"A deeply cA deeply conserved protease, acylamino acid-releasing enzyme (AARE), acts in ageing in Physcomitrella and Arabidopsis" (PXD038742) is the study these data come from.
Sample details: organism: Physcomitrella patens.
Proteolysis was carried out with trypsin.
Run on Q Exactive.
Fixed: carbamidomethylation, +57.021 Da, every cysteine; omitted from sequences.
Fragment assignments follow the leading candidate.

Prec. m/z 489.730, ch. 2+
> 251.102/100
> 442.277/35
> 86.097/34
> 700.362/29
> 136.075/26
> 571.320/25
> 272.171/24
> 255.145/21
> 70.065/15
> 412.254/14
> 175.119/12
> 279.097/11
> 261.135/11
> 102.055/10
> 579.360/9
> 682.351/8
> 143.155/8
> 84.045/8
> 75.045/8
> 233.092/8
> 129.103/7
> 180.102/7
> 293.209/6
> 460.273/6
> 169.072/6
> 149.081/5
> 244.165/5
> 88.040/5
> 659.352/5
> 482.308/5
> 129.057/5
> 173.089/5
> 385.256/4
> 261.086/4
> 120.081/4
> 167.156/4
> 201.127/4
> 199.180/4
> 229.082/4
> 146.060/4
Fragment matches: y1 +R (175.119); y2 +P (272.171); y3 +L (385.256); y4 +G (442.277); y5 +E (571.320); y6 +E (700.362); b2 +DY (279.097); y2-NH3 (255.145); y6-H2O (682.351); b2-H2O (261.086); a1 (88.040); a2 (251.102); P immonium (70.065); E-H2O immonium (84.045); L/I immonium (86.097); E immonium (102.055); Y immonium (136.075)
Match: DYEEGLPR [99%]
Modifications: none
Calculated mass: 977.4454 Da
Share of listed intensity explained: 72%
Cleavages seen: 6 of 7
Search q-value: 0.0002
Source protein: RRM domain-containing protein (LOC112282554, A0A2K1KI41)
Residues: 47-54